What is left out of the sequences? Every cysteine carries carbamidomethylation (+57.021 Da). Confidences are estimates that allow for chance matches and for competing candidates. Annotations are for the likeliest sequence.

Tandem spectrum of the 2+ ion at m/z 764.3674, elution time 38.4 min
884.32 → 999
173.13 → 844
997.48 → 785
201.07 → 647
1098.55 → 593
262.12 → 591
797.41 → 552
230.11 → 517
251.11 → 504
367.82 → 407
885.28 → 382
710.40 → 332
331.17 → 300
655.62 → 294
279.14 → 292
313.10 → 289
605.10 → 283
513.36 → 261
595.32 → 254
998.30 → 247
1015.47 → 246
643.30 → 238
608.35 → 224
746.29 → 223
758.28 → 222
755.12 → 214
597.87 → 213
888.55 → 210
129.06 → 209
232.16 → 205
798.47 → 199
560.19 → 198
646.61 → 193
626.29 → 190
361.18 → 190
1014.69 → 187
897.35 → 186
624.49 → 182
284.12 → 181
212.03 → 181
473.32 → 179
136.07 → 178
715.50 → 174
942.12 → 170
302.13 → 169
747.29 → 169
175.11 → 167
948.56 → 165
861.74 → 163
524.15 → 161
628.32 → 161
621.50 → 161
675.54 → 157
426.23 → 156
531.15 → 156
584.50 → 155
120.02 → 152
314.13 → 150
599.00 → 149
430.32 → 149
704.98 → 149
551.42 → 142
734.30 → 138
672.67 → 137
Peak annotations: 175.11 -> y1 +R | 232.16 -> y2 +G | 361.18 -> y3 +E | 524.15 -> y4 +Y | 595.32 -> y5 +A | 710.40 -> y6 +D | 797.41 -> y7 +S | 884.32 -> y8 +S | 997.48 -> y9 +L | 1098.55 -> y10 +T | 201.07 -> b2 +TV | 302.13 -> b3 +T | 430.32 -> b4 +Q | 284.12 -> b3-H2O | 513.36 -> b5-H2O | 626.29 -> b6-H2O | 173.13 -> a2 | 136.07 -> imm Y | 798.47 -> y7 13C | 885.28 -> y8 13C | 998.30 -> y9 13C
Matches:
- TVTQTLSSDAYEGR | firm, 99%
Modified residues: none | Molecular formula: C63H102N18O26 | Theoretical neutral mass: 1526.7213 Da | Precursor error: -0.7 ppm | Explained intensity: 45% | Bond coverage: 12 of 13 | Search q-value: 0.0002 | Precursor neutral mass: 1526.720 Da | Order not fixed by the main ion series: T1-V2

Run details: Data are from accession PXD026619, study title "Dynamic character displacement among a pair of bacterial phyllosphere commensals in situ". Species in the dataset: Rhizobium sp. Leaf68 and Sphingomonas sp. Leaf257. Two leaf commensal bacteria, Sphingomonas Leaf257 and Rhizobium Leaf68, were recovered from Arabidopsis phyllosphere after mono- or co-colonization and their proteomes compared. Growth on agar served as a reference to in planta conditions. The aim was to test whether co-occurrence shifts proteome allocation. Protease: trypsin. For these measurements the instrument was Orbitrap Fusion and fragmentation was done by HCD. MS2 resolution: low (0.5 m/z tolerance).